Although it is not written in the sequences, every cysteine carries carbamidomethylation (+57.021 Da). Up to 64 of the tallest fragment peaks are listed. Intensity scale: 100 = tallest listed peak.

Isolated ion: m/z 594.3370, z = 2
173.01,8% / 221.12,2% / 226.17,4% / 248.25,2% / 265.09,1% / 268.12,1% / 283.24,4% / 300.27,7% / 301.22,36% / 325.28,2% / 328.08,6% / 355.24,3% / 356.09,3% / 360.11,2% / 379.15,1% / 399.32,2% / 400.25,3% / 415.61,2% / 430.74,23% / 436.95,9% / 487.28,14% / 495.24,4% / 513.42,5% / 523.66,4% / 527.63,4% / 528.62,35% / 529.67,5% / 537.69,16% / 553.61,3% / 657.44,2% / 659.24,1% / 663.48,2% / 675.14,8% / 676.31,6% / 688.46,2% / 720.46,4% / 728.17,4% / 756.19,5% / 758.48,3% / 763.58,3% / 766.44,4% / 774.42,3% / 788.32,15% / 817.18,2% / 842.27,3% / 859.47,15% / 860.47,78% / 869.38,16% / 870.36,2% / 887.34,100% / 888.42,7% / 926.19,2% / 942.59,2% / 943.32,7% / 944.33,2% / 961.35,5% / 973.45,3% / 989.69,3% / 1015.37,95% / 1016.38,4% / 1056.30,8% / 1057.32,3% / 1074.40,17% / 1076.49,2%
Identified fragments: b8 (887.34) | b9 (1015.37) | y8 (860.47) | y3 (301.22) | y8++ (430.74) | b8-H2O (869.38) | b7 (788.32) | a8 (859.47) | y9++ (487.28) | b6 (675.14) | y2 (173.01) | b8 isotope (888.42) | b3 (328.08) | y5 (513.42) | b9 isotope (1016.38) | y9 (973.45) | y4 (400.25) | b8-H2O isotope (870.36)
Ranking: {"VDIPSYLVKPG": "secure"}
Molecular formula: C56H90N12O16; Theoretical neutral mass: 1186.6598 Da; Error: -0.3 ppm; Share of listed intensity explained: 67%; Backbone bonds with an ion: 6 of 10; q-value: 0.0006; Taxon: Bacillus subtilis; Specificity: one end was not made by the enzyme

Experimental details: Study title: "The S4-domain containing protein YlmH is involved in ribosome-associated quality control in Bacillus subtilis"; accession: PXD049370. Source organism: Bacillus subtilis subsp. subtilis str. 168. Recorded for this sample: strain: 168; material: cells; medium: LB; extract: anti-FLAG affinity pull-down, in-gel tryptic digest. The protein sample was treated with trypsin for digestion. Measurements were performed with Q Exactive Plus as the instrument. The fragment scans are low resolution (about ±0.5 m/z).